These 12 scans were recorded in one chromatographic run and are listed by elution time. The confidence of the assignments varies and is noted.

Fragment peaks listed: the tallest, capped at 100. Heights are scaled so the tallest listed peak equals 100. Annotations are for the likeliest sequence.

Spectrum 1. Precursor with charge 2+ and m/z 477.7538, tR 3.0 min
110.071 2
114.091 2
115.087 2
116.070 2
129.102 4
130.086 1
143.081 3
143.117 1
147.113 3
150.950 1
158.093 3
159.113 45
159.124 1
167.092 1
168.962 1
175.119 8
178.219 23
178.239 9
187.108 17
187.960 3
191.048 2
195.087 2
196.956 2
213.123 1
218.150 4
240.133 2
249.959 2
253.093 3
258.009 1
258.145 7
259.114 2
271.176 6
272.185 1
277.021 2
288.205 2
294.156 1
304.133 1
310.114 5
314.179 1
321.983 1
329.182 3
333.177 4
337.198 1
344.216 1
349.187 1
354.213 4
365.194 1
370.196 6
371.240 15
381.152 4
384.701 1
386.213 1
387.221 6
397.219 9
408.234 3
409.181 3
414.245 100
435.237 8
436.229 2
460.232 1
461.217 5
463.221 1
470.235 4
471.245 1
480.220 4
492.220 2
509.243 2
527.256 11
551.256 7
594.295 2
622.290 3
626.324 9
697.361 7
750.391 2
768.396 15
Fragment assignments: -
Putative peptide: no peptide assigned

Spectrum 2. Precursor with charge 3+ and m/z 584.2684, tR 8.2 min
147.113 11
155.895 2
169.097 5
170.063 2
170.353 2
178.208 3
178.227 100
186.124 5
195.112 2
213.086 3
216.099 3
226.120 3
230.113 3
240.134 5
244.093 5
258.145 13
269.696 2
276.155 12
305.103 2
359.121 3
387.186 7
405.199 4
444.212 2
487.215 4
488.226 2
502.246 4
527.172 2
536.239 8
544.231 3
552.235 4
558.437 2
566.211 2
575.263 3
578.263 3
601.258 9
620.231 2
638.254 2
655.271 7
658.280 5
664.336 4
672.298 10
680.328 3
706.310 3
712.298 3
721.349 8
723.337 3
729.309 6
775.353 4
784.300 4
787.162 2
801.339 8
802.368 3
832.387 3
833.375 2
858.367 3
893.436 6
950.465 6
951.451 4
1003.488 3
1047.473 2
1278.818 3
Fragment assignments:
* 147.11 = y1 +K
* 276.16 = y2 +E
* 405.20 = y3 +E
* 536.24 = y4 +M
* 721.35 = y5 +K(cam)
* 950.47 = y7 +TQ
* 487.22 = b4
* 601.26 = b5 +N
* 672.30 = b6 +A
* 801.34 = b7 +E
* 258.15 = y2-18
* 387.19 = y3-18
* 832.39 = y6-17
* 226.12 = b2-17
* 655.27 = b6-17
* 578.26 = precursor-18(3+)
* 359.12 = NED internal
Putative peptide: KNEDNAETQK(cam)MEEK (confidence 45%); (cam)-KNEDNAETQKMEEK (confidence 10%)
These differ only in where the modification sits.

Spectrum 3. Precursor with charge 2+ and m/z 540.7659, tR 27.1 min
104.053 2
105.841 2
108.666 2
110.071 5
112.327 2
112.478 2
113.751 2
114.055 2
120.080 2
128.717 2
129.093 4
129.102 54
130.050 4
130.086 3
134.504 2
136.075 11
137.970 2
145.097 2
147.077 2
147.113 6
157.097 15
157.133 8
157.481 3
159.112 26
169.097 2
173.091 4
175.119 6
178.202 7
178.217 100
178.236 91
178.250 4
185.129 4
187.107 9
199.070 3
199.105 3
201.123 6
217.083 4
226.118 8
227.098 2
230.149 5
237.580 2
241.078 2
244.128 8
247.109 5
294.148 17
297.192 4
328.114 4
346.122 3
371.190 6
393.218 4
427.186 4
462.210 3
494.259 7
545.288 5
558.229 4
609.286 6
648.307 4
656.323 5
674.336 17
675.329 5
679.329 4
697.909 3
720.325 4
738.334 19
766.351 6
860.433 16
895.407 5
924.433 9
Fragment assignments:
* 147.11 = y1 +K
* 294.15 = y2 +M(ox)
* 393.22 = y3 +V
* 494.26 = y4 +T
* 609.29 = y5 +D
* 738.33 = y6 +E
* 924.43 = y8 +SV
* 157.10 = b2 +GV
* 244.13 = b3 +S
* 130.09 = y1-17
* 230.15 = y2-64
* 545.29 = y5-64
* 674.34 = y6-64
* 720.33 = y6-18
* 860.43 = y8-64
* 226.12 = b3-18
* 129.10 = a2
* 328.11 = EDT-18 internal
* 346.12 = EDT internal
* 104.05 = imm M
Putative peptide: GVSVEDTVM(ox)K (confidence 99%)
Backbone bonds with an ion: 8 of 9; Cleavage: one end was not made by the enzyme

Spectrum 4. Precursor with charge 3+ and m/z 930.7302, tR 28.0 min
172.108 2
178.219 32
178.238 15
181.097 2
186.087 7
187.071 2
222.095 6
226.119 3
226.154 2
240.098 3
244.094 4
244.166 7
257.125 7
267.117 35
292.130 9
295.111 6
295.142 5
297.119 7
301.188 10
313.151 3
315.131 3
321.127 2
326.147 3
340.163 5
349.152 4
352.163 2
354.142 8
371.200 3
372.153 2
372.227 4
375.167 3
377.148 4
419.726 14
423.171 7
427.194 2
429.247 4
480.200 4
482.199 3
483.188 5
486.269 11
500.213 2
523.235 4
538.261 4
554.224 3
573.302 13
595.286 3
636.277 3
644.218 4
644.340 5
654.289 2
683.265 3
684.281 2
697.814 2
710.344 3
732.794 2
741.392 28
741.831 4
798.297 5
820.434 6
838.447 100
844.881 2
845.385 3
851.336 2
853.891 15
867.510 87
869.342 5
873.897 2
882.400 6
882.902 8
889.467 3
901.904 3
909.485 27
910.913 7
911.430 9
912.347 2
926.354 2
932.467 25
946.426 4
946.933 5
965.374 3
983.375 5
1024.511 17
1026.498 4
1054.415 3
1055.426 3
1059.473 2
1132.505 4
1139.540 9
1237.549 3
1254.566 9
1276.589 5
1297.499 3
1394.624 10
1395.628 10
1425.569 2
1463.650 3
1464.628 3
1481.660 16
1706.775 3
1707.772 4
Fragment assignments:
* 244.17 = y2 +PK
* 301.19 = y3 +G
* 372.23 = y4 +A
* 429.25 = y5 +G
* 486.27 = y6 +G
* 573.30 = y7 +S
* 644.34 = y8 +A
* 741.39 = y9 +P
* 371.20 = y9(2+)
* 838.45 = y10 +P
* 419.73 = y10(2+)
* 909.49 = y11 +A
* 1024.51 = y12 +D
* 1139.54 = y13 +D
* 1254.57 = y14 +D
* 295.11 = b2 +MY
* 423.17 = b3 +Q
* 851.34 = b8
* 226.15 = y2-18
* 820.43 = y10-18
* 1237.55 = y14-17
* 267.12 = a2
* 186.09 = QG internal
* 187.07 = DA internal
* 226.12 = PGA internal
* 244.09 = GE(cam) internal
* 257.13 = QGA internal
* 292.13 = YQ internal
* 297.12 = GE(cam)A-18 internal
* 313.15 = PGAS internal
* 315.13 = GE(cam)A internal
* 349.15 = YQG internal
* 372.15 = AGGE(cam) internal
Putative peptide: MYQGAGGE(cam)AGGPGASGMDDDAPPASGGAGPK (confidence 50%); MYQGAGGEAGGPGASGM(cam)DDDAPPASGGAGPK (confidence 10%); (cam)-MYQGAGGEAGGPGASGMDDDAPPASGGAGPK (confidence 5%)
These differ only in where the modification sits.

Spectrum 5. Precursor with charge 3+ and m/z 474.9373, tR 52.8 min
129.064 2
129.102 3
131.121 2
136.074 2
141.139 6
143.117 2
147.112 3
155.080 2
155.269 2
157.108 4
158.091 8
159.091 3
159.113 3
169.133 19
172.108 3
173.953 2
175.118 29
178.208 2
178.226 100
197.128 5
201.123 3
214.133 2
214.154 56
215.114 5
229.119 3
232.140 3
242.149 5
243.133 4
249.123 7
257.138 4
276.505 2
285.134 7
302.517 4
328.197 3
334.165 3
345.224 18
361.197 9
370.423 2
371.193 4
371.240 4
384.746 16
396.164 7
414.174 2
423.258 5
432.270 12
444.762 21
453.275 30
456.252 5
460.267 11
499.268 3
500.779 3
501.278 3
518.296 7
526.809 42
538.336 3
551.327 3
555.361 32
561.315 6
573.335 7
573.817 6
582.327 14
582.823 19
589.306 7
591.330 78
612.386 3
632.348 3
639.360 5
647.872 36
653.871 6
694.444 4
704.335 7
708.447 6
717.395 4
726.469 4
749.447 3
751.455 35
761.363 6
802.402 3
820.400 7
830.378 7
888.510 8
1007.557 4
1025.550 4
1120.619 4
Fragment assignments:
* 175.12 = y1 +R
* 232.14 = y2 +G
* 345.22 = y3 +L
* 555.36 = y5 +PL
* 384.75 = y7(2+) +GR
* 453.28 = y8(2+) +H
* 526.81 = y9(2+) +F
* 591.33 = y10(2+) +E
* 647.87 = y11(2+) +L
* 129.06 = b1 +(cam)-A
* 242.15 = b2 +L
* 371.19 = b3 +E
* 157.11 = y1-18
* 158.09 = y1-17
* 215.11 = y2-17
* 328.20 = y3-17
* 538.34 = y5-17
* 751.46 = y7-17
* 888.51 = y8-17
* 444.76 = y8-17(2+)
* 518.30 = y9-17(2+)
* 582.33 = y10-18(2+)
* 582.82 = y10-17(2+)
* 639.36 = y11-17(2+)
* 214.15 = a2
* 243.13 = LE internal
* 257.14 = FH-28 internal
* 285.13 = FH internal
* 396.16 = EFH-18 internal
* 414.17 = EFH internal
Putative peptide: (cam)-ALEFHGRPLLGR (confidence 90%)
Backbone bonds with an ion: 9 of 11

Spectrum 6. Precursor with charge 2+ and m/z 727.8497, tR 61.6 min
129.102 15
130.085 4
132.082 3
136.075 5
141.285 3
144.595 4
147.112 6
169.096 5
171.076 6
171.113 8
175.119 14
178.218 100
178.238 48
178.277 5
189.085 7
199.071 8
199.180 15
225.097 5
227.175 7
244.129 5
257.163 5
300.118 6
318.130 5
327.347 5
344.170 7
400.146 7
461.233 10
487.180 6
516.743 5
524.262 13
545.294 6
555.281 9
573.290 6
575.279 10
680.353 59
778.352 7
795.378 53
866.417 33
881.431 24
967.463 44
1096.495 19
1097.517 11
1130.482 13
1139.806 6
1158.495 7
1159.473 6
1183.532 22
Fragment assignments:
* 175.12 = y1 +R
* 524.26 = y3 +YW
* 680.35 = y5 +GV
* 795.38 = y6 +N(deam)
* 866.42 = y7 +A
* 967.46 = y8 +T
* 1183.53 = y10 +SE
* 171.11 = b2 +LG
* 344.17 = y2-17
* 778.35 = y6-17
* 171.08 = TS-18 internal
* 189.09 = TS internal
* 300.12 = TSE-18 internal
* 318.13 = TSE internal
* 136.08 = imm Y
Putative peptide: LGTSETAN(deam)GVYWR (confidence 99%)
Backbone bonds with an ion: 8 of 12

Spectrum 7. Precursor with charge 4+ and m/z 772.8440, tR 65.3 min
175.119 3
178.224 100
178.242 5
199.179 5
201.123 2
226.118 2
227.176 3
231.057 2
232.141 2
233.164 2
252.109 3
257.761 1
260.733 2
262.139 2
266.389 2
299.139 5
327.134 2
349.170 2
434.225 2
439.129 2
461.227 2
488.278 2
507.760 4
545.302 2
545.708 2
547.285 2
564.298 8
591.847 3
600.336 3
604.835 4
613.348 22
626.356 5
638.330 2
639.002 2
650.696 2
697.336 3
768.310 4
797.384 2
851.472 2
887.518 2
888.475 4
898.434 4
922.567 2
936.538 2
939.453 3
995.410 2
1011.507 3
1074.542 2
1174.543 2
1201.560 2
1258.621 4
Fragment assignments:
* 175.12 = y1 +R
* 488.28 = y4 +EAL
* 888.48 = y8
* 1074.54 = y10 +GE
* 1258.62 = y12 +PS
* 252.11 = b2 +NH
* 768.31 = b16(2+)
Putative peptide: NHAASVGGSVHDGC(cam)GEFM(ox)PSGEEGTIEALR with an M+1 precursor (confidence 60%)

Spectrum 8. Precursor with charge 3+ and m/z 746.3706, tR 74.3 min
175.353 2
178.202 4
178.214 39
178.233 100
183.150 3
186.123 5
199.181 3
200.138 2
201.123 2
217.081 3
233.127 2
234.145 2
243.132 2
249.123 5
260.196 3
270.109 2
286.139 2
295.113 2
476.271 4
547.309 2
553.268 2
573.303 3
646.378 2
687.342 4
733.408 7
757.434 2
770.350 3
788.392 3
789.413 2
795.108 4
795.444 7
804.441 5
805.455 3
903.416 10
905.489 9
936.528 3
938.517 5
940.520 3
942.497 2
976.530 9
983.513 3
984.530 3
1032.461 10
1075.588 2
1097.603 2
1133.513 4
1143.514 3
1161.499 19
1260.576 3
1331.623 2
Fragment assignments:
* 260.20 = y2 +IK
* 476.27 = y4 +SE
* 547.31 = y5 +A
* 646.38 = y6 +V
* 733.41 = y7 +S
* 804.44 = y8 +A
* 905.49 = y9 +T
* 976.53 = y10 +A
* 1075.59 = y11 +V
* 573.30 = b5
* 687.34 = b6 +N
* 788.39 = b7 +T
* 903.42 = b8 +D
* 1032.46 = b9 +E
* 1161.50 = b10 +E
* 1260.58 = b11 +V
* 1331.62 = b12 +A
* 1133.51 = a10
Putative peptide: ERSSINTDEEVATASVASEIK with an M+1 precursor (confidence 99%)
Backbone bonds with an ion: 14 of 20

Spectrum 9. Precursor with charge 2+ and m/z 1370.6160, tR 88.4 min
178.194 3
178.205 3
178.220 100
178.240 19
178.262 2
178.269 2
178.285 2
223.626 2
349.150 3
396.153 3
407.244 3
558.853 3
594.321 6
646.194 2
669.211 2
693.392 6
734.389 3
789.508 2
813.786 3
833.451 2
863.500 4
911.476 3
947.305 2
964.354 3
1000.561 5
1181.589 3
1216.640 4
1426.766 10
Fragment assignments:
* 594.32 = y5
* 693.39 = y6 +V
* 863.50 = y8 +AV
* 1000.56 = y9 +H
* 1216.64 = y11 +SE
* 1426.77 = y13 +PI
* 964.35 = b9-18
Putative peptide: ESAGSFC(cam)NEESDPISEHAVVSNFVK with an M+1 precursor (confidence 90%)
Backbone bonds with an ion: 6 of 24

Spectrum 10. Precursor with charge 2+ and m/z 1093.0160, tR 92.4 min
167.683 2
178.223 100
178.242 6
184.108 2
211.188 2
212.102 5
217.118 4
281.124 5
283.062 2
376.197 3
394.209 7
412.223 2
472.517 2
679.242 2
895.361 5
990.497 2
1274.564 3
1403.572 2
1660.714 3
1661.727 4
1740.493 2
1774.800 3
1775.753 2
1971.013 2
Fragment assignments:
* 217.12 = y2 +PT
* 895.36 = y8
* 1274.56 = y11 +IEH
* 1403.57 = y12 +E
* 1660.71 = y15 +SAV
* 212.10 = b2 +NP
* 412.22 = b4 +SI
* 281.12 = b3-18
* 394.21 = b4-18
* 184.11 = a2
* 1661.73 = y15 M+1
Putative peptide: NPSIISAVEIEHPGC(cam)SYNPT (confidence 90%)
Backbone bonds with an ion: 7 of 19; Cleavage: one end was not made by the enzyme

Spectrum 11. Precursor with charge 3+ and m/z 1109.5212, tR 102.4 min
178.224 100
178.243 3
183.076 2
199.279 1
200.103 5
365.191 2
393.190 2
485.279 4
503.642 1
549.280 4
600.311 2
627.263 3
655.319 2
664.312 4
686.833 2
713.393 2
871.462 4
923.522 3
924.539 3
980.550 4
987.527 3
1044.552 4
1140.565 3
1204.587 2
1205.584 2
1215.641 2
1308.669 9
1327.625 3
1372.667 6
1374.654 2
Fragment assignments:
* 393.19 = y3 +AM(ox)R
* 549.28 = y5 +GV
* 664.31 = y6 +D
* 987.53 = y9 +PLI
* 1044.55 = y10 +G
* 1204.59 = y11 +C(cam)
* 1372.67 = y13 +PA
* 686.83 = y13(2+)
* 200.10 = b2 +AQ
* 1327.63 = b12
* 485.28 = y5-64
* 600.31 = y6-64
* 713.39 = y7-64
* 980.55 = y10-64
* 1308.67 = y13-64
* 183.08 = b2-17
* 655.32 = b12-18(2+)
* 365.19 = IHN internal
* 627.26 = PGVEED internal
* 1205.58 = y11 M+1
Putative peptide: AQSDYADIVIHNPGVEEDPAC(cam)GPLIDGVAM(ox)R with an M+1 precursor (confidence 90%)
Backbone bonds with an ion: 9 of 30

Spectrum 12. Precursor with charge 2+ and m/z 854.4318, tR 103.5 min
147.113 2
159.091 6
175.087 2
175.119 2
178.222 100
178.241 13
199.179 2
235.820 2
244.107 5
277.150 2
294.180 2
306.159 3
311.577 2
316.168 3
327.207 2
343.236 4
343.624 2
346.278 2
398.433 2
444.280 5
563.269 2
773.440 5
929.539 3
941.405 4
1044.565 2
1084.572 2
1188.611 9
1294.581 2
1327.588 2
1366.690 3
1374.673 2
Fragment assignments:
* 147.11 = y1 +K
* 343.24 = y3 +PV
* 444.28 = y4 +T
* 773.44 = y7 +SLE
* 929.54 = y9 +GV
* 1044.57 = y10 +D
* 1188.61 = y12 +GS
* 1374.67 = y13 +W
* 316.17 = b3-18
* 159.09 = imm W
Putative peptide: VSFWGSDGVSLETPVK (confidence 99%)
Backbone bonds with an ion: 8 of 15; Cleavage: one end was not made by the enzyme

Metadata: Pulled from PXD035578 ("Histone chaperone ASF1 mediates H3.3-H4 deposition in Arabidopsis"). organism=Arabidopsis thaliana. The sample: strain: Col-0; method: IP-MS, 140 min gradient, Orbitrap. Protease: trypsin. Dissociation method: HCD.